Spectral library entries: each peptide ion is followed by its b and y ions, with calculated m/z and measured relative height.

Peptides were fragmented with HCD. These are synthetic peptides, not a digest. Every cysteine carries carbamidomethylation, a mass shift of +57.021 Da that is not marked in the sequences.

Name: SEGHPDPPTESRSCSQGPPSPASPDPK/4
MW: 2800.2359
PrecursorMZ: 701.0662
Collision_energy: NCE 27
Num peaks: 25
147.113 4 y(1)
244.166 48 y(2)
356.187 11 y(7)++
411.162 15 b(4)
448.230 2 y(9)++
456.245 4 y(4)
496.756 15 y(10)++
525.267 2 y(11)++
542.227 4 b(15)+++
603.920 13 b(17)+++
614.314 4 y(6)
623.242 28 b(6)
668.622 7 b(19)+++
697.633 2 b(20)+++
711.367 39 y(7)
769.320 7 b(14)++
798.399 9 y(8)
812.836 7 b(15)++
876.866 15 b(16)++
895.452 39 y(9)
905.376 100 b(17)++
992.505 4 y(10)
1045.945 11 b(20)++
1047.438 2 b(10)
1049.526 2 y(11)

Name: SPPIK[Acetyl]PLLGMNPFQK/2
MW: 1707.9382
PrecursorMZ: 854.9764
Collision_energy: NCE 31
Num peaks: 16
147.113 4 y(1)
185.092 32 b(2)
282.145 28 b(3)
395.229 15 b(4)
519.293 29 y(4)
565.334 44 b(5)
633.336 11 y(5)
762.934 4 y(13)++
811.460 19 y(14)++
821.397 22 y(7)
934.482 16 y(8)
1047.566 5 y(9)
1076.617 4 b(10)
1144.618 100 y(10)
1314.724 14 y(11)
1524.861 20 y(13)

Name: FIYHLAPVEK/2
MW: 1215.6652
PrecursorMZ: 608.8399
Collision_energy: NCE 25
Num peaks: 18
147.113 14 y(1)
261.160 25 b(2)
276.155 10 y(2)
397.232 24 y(7)++
421.732 3 b(7)++
424.223 6 b(3)
472.277 24 y(4)
478.764 100 y(8)++
535.306 11 y(9)++
543.314 30 y(5)
561.282 15 b(4)
656.398 31 y(6)
674.366 20 b(5)
745.403 22 b(6)
793.457 26 y(7)
941.524 9 b(8)
956.520 31 y(8)
1070.567 12 b(9)

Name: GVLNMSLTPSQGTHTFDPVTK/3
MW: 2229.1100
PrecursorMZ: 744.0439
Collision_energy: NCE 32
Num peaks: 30
147.113 12 y(1)
157.097 20 b(2)
248.160 44 y(2)
270.181 14 b(3)
347.229 3 y(3)
384.224 8 b(4)
444.282 100 y(4)
472.745 2 y(8)++
515.265 8 b(5)
551.780 1 y(10)++
559.309 6 y(5)
602.297 2 b(6)
615.809 3 y(11)++
659.325 10 y(12)++
706.377 6 y(6)
707.852 84 y(13)++
758.376 38 y(14)++
807.425 10 y(7)
814.918 10 y(15)++
816.428 1 b(8)
858.434 20 y(16)++
923.954 9 y(17)++
944.484 10 y(8)
980.975 4 y(18)++
1045.531 4 y(9)
1102.553 13 y(10)
1230.611 2 y(11)
1317.643 5 y(12)
1414.696 28 y(13)
1515.744 4 y(14)

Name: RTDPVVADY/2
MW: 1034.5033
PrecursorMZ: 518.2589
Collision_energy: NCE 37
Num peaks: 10
182.081 94 y(1)
258.156 3 b(2)
297.108 34 y(2)
368.145 1 y(3)
373.183 100 b(3)
470.236 16 b(4)
569.304 47 b(5)
668.373 24 b(6)
739.410 10 b(7)
854.437 17 b(8)

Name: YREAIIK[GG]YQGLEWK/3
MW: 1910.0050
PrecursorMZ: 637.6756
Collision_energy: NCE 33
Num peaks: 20
147.113 18 y(1)
320.172 3 b(2)
333.192 48 y(2)
449.214 5 b(3)
462.235 16 y(3)
494.782 6 b(7)++
520.251 26 b(4)
575.319 5 y(4)
576.314 4 b(8)++
583.304 9 y(8)++
632.340 58 y(5)
633.336 100 b(5)
640.343 3 b(9)++
725.396 3 b(11)++
746.420 95 b(6)
760.399 29 y(6)
923.462 66 y(7)
988.557 20 b(7)
1151.621 5 b(8)
1165.600 12 y(8)

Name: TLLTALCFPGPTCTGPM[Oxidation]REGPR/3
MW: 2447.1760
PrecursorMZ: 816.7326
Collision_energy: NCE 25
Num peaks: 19
175.119 1 y(1)
215.139 54 b(2)
328.223 15 b(3)
329.193 4 y(3)
429.271 9 b(4)
458.236 1 y(4)
500.308 9 b(5)
613.392 7 b(6)
687.816 4 y(12)++
716.327 7 y(13)++
764.853 96 y(14)++
773.423 3 b(7)
838.388 50 y(15)++
918.403 100 y(16)++
920.491 2 b(8)
974.945 68 y(17)++
1010.464 57 y(18)++
1060.987 74 y(19)++
1117.529 34 y(20)++